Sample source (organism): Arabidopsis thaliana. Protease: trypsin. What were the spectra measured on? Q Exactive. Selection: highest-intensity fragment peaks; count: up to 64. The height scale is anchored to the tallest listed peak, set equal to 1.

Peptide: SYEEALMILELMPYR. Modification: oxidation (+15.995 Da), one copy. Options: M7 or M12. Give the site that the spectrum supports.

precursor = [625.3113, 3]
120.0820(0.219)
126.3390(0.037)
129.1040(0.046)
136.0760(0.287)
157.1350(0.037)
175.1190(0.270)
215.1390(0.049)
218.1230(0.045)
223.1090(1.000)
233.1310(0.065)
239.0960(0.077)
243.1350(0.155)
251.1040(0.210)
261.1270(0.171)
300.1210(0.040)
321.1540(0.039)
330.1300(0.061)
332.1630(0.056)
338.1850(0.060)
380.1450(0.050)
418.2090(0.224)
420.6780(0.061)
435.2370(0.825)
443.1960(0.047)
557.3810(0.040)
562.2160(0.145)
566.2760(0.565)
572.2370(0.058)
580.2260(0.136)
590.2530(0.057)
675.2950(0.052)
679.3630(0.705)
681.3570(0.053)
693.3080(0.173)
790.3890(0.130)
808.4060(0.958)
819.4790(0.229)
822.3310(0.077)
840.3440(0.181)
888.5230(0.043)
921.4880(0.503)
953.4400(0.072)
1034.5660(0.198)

ion(s): y4 at 566.2760, y5 at 679.3630 and y6 at 808.4060 | fits: M7 | does not fit: M12. It is on M7, making the peptide SYEEALM(ox)ILELMPYR.

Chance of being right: 99%
Peaks accounted for: 136.08 is immonium Y, 175.12 is y1, 215.14 is internal LE-CO, 218.12 is y3++, 223.11 is a2, 233.13 is internal LM(ox)-CO, 243.14 is internal LE, 251.10 is b2, 261.13 is internal LM(ox), 321.15 is y2-NH3, 330.13 is internal EEA, 332.16 is internal ALM(ox), 338.19 is y2, 380.15 is b3, 418.21 is y3-NH3, 435.24 is y3, 562.22 is b5-H2O, 566.28 is y4, 580.23 is b5, 675.30 is b6-H2O, 679.36 is y5, 693.31 is b6, 790.39 is y6-H2O, 808.41 is y6, 822.33 is b7-H2O, 840.34 is b7, 921.49 is y7, 953.44 is b8, 1034.57 is y8